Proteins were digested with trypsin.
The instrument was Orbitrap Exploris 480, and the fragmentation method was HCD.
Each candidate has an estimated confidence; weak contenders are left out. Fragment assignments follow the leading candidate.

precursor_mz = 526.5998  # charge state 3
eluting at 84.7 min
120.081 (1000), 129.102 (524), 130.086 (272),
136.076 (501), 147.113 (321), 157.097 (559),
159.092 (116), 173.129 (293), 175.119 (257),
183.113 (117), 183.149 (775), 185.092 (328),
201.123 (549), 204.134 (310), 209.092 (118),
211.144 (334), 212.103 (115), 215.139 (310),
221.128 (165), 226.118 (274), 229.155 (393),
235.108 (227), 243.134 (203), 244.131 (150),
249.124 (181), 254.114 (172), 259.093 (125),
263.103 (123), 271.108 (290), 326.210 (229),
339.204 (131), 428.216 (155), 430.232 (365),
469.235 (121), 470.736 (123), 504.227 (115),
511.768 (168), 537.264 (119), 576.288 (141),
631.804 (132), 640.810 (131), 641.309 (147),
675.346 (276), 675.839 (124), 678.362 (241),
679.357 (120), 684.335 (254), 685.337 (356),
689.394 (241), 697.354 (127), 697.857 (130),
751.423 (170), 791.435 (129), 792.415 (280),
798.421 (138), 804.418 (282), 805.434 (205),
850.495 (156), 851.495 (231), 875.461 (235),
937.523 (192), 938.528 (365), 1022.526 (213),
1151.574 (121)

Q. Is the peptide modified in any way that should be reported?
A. No reportable modification.

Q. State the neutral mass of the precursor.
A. In daltons, 1576.778, from (m/z − 1.00728) × 3.

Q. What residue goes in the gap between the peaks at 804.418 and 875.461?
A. Measured gap 71.043 versus residue mass 71.037: a match to alanine (A).

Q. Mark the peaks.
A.
imm. F: 120.08
a2+: 157.10
y1-H2O+: 129.10
b2+: 185.09
y1+: 147.11
y2+: 204.13
y7+: 804.42
y1-NH3+: 130.09
y6+: 689.39
y8+: 875.46
y9+: 1022.53
y9++: 511.77
y11++ isotope: 641.31
y10++: 576.29
y11-H2O++: 631.80
y11++: 640.81
y12++ isotope: 697.86
y12++: 697.35
y10+: 1151.57

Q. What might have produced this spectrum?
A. {"SPLEEFADTLRDGK": "99%"}